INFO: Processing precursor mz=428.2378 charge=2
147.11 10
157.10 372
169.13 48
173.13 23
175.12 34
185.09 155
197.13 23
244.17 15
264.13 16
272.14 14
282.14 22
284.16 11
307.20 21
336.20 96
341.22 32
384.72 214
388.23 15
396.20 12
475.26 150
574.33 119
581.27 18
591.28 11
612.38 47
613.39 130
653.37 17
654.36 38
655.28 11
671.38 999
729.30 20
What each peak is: 671.38 -> y6, 157.10 -> a2, 384.72 -> y7(2+), 185.09 -> b2, 475.26 -> y4, 574.33 -> y5, 336.20 -> y6(2+), 169.13 -> int(PV-CO), 654.36 -> y6-NH3, 175.12 -> y1, 197.13 -> int(PV), 282.14 -> b3, 653.37 -> y6-H2O, 264.13 -> b3-H2O, 388.23 -> y3, 272.14 -> y2-NH3, 284.16 -> int(PVS)
Sequences that fit:
- SPPVSVNR	very high, 99%
Mods: none; Calculated mass: 854.4610 Da; Bond coverage: 6 of 7; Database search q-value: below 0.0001

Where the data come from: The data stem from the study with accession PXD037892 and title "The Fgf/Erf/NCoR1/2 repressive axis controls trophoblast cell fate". Material from Mus musculus was analysed. The study asks how Fgf/Erk signalling inhibition in mouse trophoblast stem cells turns the repressor Erf into a partner of the NCoR1/2 co-repressor complex to drive differentiation. Flag-tagged Erf or Tbl1x was pulled down from nuclear extracts of PD0325901-treated cells and interactors were identified by mass spectrometry. These two runs are Tbl1x-3xFlag pull-downs after PD treatment. Anti-FLAG M2 co-immunoprecipitation from nuclear extracts of Tbl1x-3xFlag trophoblast stem cells; on-bead trypsin/LysC digestion; nano RSLC coupled to Orbitrap Fusion Lumos or Q Exactive HF. Sample details: strain: TSGFP trophoblast stem cell line; material: trophoblast stem cells; genotype: Tbl1x-3xFlag overexpression; treatment: PD0325901; dose: 3 µM; extract: anti-FLAG co-immunoprecipitation of nuclear extract, on-bead digest; method: Orbitrap Fusion Lumos. Digestion: trypsin. Fragmentation = HCD.